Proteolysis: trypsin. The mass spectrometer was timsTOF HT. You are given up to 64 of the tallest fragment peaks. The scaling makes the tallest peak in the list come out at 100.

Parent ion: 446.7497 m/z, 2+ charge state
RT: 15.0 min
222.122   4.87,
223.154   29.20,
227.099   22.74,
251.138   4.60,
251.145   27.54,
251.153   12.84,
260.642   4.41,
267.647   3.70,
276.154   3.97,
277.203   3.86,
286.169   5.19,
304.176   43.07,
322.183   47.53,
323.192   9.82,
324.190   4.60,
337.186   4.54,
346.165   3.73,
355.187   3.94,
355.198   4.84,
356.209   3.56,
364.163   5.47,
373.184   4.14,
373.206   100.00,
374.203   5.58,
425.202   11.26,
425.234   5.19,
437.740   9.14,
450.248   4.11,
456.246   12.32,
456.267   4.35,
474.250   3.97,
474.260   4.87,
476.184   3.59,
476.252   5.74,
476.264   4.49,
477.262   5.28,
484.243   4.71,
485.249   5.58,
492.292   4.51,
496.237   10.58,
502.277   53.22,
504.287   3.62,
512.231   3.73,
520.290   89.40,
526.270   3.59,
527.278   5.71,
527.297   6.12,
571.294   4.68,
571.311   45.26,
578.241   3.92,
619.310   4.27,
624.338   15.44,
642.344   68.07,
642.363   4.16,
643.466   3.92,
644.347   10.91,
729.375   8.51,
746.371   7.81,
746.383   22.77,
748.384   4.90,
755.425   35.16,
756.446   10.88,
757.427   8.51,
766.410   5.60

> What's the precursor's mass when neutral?
Mass (neutral) 891.485 Da, computed as (m/z − 1.00728) × 2.

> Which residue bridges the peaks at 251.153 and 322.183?
Observed difference: 71.030. Matching residue: alanine (A). Residue mass: 71.037.

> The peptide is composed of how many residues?
Length: 8 residues.

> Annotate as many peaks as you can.
276.154 = y2 +EK | 373.206 = y3 +P | 474.260 = y4 +T | 571.311 = y5 +P | 642.344 = y6 +A | 755.425 = y7 +L | 251.153 = b2 +HL | 322.183 = b3 +A | 520.290 = b5 +PT | 260.642 = b5^2+ | 746.383 = b7 +PE | 355.198 = y3-18 | 456.246 = y4-18 | 624.338 = y6-18 | 304.176 = b3-18 | 502.277 = b5-18 | 223.154 = a2 | 492.292 = a5 | 437.740 = p-18^2+ | 425.202 = PTPE internal

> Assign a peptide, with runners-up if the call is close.
HLAPTPEK, secure, 99%

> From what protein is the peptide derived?
50S ribosomal protein L14e (NEF87_001853, A0ABY6HPX6), residues 49 to 56.

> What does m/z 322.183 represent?
Ion b3 is the peak at m/z 322.183: the first 3 residues (HLA), charge 1+.